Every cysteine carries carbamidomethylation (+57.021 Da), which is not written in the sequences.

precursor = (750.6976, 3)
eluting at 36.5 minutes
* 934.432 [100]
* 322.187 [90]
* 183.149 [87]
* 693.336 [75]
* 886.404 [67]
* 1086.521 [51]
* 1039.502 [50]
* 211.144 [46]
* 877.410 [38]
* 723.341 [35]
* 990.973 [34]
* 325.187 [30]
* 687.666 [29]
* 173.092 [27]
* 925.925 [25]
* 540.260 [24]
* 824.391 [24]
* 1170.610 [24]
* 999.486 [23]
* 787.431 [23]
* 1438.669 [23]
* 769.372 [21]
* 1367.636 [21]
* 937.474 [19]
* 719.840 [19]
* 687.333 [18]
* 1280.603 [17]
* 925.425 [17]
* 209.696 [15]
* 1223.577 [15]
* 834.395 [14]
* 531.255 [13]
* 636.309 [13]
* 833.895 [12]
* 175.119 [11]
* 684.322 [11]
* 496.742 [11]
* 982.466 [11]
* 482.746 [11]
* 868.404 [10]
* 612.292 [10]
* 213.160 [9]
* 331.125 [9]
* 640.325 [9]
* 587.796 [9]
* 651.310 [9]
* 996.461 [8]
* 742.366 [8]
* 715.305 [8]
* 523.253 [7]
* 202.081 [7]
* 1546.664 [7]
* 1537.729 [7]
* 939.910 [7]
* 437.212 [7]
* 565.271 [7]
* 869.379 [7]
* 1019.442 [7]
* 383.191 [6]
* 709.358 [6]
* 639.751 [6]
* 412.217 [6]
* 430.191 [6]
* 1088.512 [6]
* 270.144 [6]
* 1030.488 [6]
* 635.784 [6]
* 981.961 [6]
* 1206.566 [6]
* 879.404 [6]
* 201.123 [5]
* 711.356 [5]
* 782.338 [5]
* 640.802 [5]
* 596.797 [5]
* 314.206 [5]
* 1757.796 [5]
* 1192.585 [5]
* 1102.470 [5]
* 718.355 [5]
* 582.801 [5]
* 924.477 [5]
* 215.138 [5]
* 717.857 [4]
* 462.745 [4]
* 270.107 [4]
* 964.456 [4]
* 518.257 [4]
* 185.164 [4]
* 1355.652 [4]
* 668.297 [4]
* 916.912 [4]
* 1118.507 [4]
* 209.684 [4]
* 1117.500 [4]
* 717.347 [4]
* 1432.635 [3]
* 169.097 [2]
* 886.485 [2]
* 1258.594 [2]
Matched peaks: 175.119 [y_1 +R]; 322.187 [y_2 +F]; 437.212 [y_3 +D]; 565.271 [y_4 +Q]; 636.309 [y_5 +A]; 723.341 [y_6 +S]; 886.404 [y_7 +Y]; 999.486 [y_8 +I]; 1086.521 [y_9 +S]; 1223.577 [y_10 +H]; 612.292 [y_10^2+]; 1280.603 [y_11 +G]; 640.802 [y_11^2+]; 1367.636 [y_12 +S]; 684.322 [y_12^2+]; 1438.669 [y_13 +A]; 719.840 [y_13^2+]; 1537.729 [y_14 +V]; 769.372 [y_14^2+]; 833.895 [y_15^2+ +E]; 877.410 [y_16^2+ +S]; 934.432 [y_17^2+ +N]; 990.973 [y_18^2+ +L]; 1039.502 [y_19^2+ +P]; 693.336 [y_19^3+]; 173.092 [b_2 +TA]; 270.144 [b_3 +P]; 868.404 [y_7-H2O]; 869.379 [y_7-NH3]; 982.466 [y_8-NH3]; 1206.566 [y_10-NH3]; 925.425 [y_17-H2O^2+]; 925.925 [y_17-NH3^2+]; 981.961 [y_18-H2O^2+]; 1030.488 [y_19-H2O^2+]; 834.395 [b_17-H2O^2+]; 169.097 [internal AP]; 183.149 [internal PL-CO]; 201.123 [internal SI]; 202.081 [internal NS]; 211.144 [internal PL]; 325.187 [internal PLN]; 331.125 [internal NSE]; 412.217 [internal PLNS]; 430.191 [internal NSEV]
Match: TAPLNSEVASGHSIYSAQDFR
Estimated probability: 0.99
Modified residues: none
Calculated monoisotopic mass: 2249.0713 Da
Intensity explained: 71%
Cleavages seen: 19 of 20
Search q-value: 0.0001
From protein: Sll0596 protein (sll0596, Q55852)
Location: 182-202
Residues the ladder does not order: T1-A2

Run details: Organism of origin: Synechocystis sp. PCC 6803 substr. GT-I. Proteins were proteolysed with trypsin. Mass spectrometer: Q Exactive HF. Fragmentation method: HCD.